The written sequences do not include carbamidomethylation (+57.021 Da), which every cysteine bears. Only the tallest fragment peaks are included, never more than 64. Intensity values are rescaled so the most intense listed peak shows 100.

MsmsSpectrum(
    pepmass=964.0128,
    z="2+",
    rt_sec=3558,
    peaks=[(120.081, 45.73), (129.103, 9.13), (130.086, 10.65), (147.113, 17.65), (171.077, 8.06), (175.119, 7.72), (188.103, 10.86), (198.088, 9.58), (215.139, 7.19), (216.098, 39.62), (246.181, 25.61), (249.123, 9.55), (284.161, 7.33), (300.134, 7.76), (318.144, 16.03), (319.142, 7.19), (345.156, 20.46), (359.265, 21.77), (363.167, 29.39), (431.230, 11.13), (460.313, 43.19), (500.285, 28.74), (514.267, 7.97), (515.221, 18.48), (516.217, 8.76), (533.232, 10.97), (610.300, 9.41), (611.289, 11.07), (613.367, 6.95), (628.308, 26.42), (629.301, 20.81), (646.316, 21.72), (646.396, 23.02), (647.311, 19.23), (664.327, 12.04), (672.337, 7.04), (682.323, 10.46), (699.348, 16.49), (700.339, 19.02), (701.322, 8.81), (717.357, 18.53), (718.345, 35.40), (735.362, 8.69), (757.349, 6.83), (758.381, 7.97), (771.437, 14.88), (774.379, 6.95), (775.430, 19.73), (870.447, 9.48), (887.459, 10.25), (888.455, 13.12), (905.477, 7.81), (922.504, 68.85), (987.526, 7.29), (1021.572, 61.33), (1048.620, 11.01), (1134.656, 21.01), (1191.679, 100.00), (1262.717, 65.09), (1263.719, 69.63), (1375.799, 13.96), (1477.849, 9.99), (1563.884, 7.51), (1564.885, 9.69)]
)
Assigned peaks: {"y1+": 147.113, "y2+": 246.181, "y3+": 359.265, "y4+": 460.313, "y5+": 646.396, "y6+": 775.430, "y7+": 922.504, "y8+": 1021.572, "y9+": 1134.656, "y10+": 1191.679, "y11+": 1262.717, "y12+": 1375.799, "y14+": 1563.884, "b2+": 216.098, "b3+": 363.167, "b6+": 664.327, "b7+": 735.362, "b9+": 905.477, "y1-H2O+": 129.103, "y1-NH3+": 130.086, "b2-H2O+": 198.088, "b3-H2O+": 345.156, "b5-H2O+": 533.232, "b6-H2O+": 646.316, "b7-H2O+": 717.357, "b7-NH3+": 718.345, "b8-H2O+": 774.379, "b9-H2O+": 887.459, "b9-NH3+": 888.455, "a2+": 188.103, "internal TL": 215.139, "internal TF": 249.123, "internal WTIV": 500.285, "immonium F": 120.081, "y11+ iso1": 1263.719, "y14+ iso1": 1564.885}
Possible peptides: {"NTFSTLAGLVFEWTIVK via the M+1 peak": "90%"}
Mods: none | Bond coverage: 14 of 16 | Source protein: Nuclear pore membrane glycoprotein 210 (NUP210, Q8TEM1) | Protein positions: 147-163 | Species: Homo sapiens | Neutral mass: 1926.011 Da (M+1 peak)

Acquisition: Derived from Homo sapiens. Fragmentation method: HCD.